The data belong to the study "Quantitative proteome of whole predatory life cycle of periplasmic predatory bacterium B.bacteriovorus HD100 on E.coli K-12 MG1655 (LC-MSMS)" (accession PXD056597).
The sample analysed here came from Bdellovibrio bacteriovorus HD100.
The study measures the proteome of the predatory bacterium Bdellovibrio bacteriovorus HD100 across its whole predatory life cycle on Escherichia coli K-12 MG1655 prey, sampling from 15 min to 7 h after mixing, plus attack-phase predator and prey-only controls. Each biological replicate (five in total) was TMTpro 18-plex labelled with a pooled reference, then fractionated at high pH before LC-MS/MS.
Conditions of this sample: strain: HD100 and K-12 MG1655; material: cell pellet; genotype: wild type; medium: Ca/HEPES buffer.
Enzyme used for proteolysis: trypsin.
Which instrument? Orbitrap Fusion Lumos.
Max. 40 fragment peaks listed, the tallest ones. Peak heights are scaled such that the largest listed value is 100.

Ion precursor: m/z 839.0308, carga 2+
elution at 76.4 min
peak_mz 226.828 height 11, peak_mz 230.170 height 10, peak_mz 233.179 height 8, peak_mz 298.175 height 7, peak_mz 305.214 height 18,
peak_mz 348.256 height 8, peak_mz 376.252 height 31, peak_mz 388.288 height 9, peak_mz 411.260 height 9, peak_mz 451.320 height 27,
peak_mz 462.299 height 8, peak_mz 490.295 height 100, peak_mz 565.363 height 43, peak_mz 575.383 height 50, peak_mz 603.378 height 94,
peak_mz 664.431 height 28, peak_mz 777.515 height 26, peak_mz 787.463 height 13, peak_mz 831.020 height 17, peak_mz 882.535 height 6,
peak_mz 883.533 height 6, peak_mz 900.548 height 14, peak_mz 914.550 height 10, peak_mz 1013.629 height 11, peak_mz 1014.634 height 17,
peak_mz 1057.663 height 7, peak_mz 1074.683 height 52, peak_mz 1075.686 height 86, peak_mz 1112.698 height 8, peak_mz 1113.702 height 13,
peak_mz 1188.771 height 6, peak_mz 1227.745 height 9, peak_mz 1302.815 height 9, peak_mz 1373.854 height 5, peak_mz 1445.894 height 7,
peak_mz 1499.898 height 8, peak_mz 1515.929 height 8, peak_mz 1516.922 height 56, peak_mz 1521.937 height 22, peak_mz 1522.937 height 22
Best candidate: (tmtpro)-ANIPSILVNK(tmtpro) - 0.65 or (tmtpro)-ANIPSIIVNK(tmtpro) - 0.35
Fragment assignments, assuming the first:
  298.175 internal-IPS
  305.214 cleaved tag
  348.256 a(1)
  376.252 b(1)
  411.260 internal-IPSI
  451.320 y(1)
  462.299 a(2)
  490.295 b(2)
  565.363 y(2)
  575.383 a(3)
  603.378 b(3)
  664.431 y(3)
  777.515 y(4)
  787.463 b(5)
  882.535 b(6)-H2O
  883.533 b(6)-H2O iso1
  900.548 b(6)
  1013.629 b(7)
  1057.663 y(7)-NH3
  1074.683 y(7)
  1112.698 b(8)